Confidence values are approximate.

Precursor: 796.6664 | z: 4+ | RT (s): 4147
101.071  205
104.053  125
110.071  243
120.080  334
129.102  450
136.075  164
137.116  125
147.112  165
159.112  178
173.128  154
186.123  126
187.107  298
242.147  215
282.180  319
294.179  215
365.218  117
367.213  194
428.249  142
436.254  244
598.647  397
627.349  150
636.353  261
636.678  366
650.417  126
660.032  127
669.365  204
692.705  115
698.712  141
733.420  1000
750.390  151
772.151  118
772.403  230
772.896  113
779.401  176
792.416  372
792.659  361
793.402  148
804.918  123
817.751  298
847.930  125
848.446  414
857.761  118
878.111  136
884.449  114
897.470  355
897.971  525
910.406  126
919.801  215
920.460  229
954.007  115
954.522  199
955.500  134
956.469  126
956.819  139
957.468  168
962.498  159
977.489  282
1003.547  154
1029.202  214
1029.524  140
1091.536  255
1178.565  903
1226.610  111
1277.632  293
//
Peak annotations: 147.112 [y1]; 294.179 [y2]; 365.218 [y3]; 436.254 [y4]; 733.420 [y7]; 367.213 [y7^2]; 848.446 [y8]; 977.489 [y9]; 1091.536 [y10]; 1178.565 [y11]; 1277.632 [y12]; 857.761 [y23^3]; 187.107 [b2]; 428.249 [b4]; 772.403 [b14^2]; 897.470 [b16^2]; 598.647 [b16^3]; 954.007 [b17^2]; 1003.547 [b18^2]; 669.365 [b18^3]; 779.401 [b21^3]; 817.751 [b22^3]; 129.102 [y1-H2O]; 282.180 [b3-H2O]; 159.112 [a2]; 792.416 [parent-NH3^4]; 186.123 [internal GK]; 242.147 [internal LQ]; 101.071 [immonium Q]; 104.053 [immonium M]; 110.071 [immonium H]; 120.080 [immonium F]; 897.971 [b16^2 isotope]
Top candidate: VSLQGKPMMSNLKEIHLVSNEDPTVAAFK
Assignment confidence: 0.99
Mods: none
Elemental formula: C140H231N37O43S2
Calculated mass: 3182.6468 Da
Intensity explained: 66%
Taxon: Homo sapiens
Neutral mass: 3182.636 Da
Order not fixed by the main ion series: V1-S2, L3-Q4, G5-K6, P7-E14, I15-H16, P23-V25

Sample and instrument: Sample species: Homo sapiens. Recorded for this sample: extract: whole proteome; method: triplex SILAC (light/medium/heavy), basic reversed-phase fractionation, Q Exactive; silac mix: light lenalidomide 1 uM, medium lenalidomide 10 uM, heavy DMSO; fraction: 18. enzyme=trypsin. Which fragmentation method? HCD.